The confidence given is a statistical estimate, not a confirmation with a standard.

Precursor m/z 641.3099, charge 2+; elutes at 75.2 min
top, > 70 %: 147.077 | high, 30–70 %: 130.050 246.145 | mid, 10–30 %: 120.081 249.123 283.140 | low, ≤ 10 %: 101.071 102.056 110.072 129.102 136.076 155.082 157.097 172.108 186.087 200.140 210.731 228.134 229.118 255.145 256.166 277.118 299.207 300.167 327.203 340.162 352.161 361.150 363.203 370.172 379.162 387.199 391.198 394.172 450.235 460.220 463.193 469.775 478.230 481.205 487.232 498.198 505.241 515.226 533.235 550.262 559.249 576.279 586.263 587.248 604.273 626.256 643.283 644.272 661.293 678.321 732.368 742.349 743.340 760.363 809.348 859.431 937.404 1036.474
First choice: FEPGQSYAGVVQ (prob. 99%)
PTMs: none
Molecular formula: C58H84N14O19
Precursor mass error: +1.2 ppm
Intensity explained: 77%
Bond coverage: 6 of 11
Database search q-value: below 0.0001
Protein match: Collagen alpha-1(VI) chain (COL6A1, P12109)
Protein's organism: Homo sapiens
Observed mass: 1280.605 Da
Cleavage: one end was not made by the enzyme
Residues whose order the peaks leave open: F1-E2, P3-Q5, S6-Y7, A8-G9
Interpreted peaks:
* 147.077 = y1
* 246.145 = y2
* 277.118 = b2
* 559.249 = b5
* 809.348 = b7
* 937.404 = b9
* 1036.474 = b10
* 130.050 = y1-NH3
* 228.134 = y2-H2O
* 229.118 = y2-NH3
* 327.203 = y3-H2O
* 249.123 = a2
* 129.102 = int. GV-CO
* 155.082 = int. PG
* 157.097 = int. GV
* 186.087 = int. GQ
* 256.166 = int. GVV
* 283.140 = int. PGQ
* 361.150 = int. QSY-H2O
* 370.172 = int. PGQS
* 379.162 = int. QSY
* 391.198 = int. YAGV
* 533.235 = int. PGQSY
* 604.273 = int. PGQSYA
* 101.071 = immonium Q
* 102.056 = immonium E
* 120.081 = immonium F
* 136.076 = immonium Y

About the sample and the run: Organism of origin: Homo sapiens. Brain microvessel protein solubilised with sodium deoxycholate, FASP digestion with Lys-C and trypsin, C18 desalting; 180 min reversed-phase gradient on UltiMate 3000 nanoLC coupled to Q Exactive HF, positive mode data-dependent acquisition. Recorded for this sample: material: brain microvessels; extract: tryptic peptides (FASP). For digestion, trypsin was used. Setup: Q Exactive HF, HCD.